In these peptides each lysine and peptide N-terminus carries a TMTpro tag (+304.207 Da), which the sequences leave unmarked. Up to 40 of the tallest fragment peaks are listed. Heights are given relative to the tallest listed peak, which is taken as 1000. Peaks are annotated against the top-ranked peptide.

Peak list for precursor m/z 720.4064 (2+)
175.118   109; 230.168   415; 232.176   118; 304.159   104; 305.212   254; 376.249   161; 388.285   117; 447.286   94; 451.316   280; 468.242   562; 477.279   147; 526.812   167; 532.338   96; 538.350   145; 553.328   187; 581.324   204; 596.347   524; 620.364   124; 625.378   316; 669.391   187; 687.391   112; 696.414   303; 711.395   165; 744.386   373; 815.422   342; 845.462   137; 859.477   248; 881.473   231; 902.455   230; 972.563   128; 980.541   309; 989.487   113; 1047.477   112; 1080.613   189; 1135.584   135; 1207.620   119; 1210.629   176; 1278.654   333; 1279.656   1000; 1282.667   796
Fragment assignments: b1 468.242, b3 744.386, b4 815.422, y3 625.378, y4 696.414, y1 451.316, intact tag 305.212, y5 859.477, b5 902.455, b2 581.324, a2 553.328, parent-H2O++ 711.395, y2 538.350, y6 972.563, b6 989.487
Likeliest peptide: M[+31.9898]IYASSK [0.90]
Mods: dioxidation on M1 | Precursor error: -0.3 ppm | Explained intensity: 39% | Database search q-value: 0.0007 | Precursor neutral mass: 1438.798 Da

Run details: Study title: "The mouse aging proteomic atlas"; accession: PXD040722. This one is from Mus musculus. Sample conditions: strain: C57BL/6J; genotype: wild type; mixed in run: ages 6, 15, 24 and 30 months. Peptides were generated by digestion with trypsin. Spectra from Orbitrap Fusion Lumos.